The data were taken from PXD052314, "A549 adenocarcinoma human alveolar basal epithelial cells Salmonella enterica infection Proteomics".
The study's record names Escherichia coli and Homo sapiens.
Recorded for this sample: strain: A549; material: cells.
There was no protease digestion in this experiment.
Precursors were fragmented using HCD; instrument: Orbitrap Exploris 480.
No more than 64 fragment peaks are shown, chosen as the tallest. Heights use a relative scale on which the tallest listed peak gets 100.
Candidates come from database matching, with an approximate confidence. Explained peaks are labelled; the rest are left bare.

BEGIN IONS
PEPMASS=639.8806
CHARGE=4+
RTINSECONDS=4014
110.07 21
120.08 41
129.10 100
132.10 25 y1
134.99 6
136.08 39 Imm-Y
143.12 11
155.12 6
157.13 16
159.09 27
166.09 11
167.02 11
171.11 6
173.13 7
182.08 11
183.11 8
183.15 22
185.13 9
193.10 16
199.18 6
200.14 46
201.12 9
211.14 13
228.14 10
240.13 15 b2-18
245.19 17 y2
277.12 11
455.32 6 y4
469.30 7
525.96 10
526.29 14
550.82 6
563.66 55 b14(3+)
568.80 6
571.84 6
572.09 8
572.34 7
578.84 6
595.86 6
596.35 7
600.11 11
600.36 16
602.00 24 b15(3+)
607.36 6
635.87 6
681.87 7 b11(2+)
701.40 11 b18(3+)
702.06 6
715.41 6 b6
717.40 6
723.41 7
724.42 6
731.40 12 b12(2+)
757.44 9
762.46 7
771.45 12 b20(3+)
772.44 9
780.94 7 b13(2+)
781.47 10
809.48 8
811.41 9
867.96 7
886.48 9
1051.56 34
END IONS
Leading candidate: KEKTVENLEKYVVKDGKLPLLL, 0.90
Molecular formula: C118H202N28O34
Calculated mass: 2555.4938 Da
Residues whose order the peaks leave open: K1-E6, N7-Y11, G16-L18, P19-L20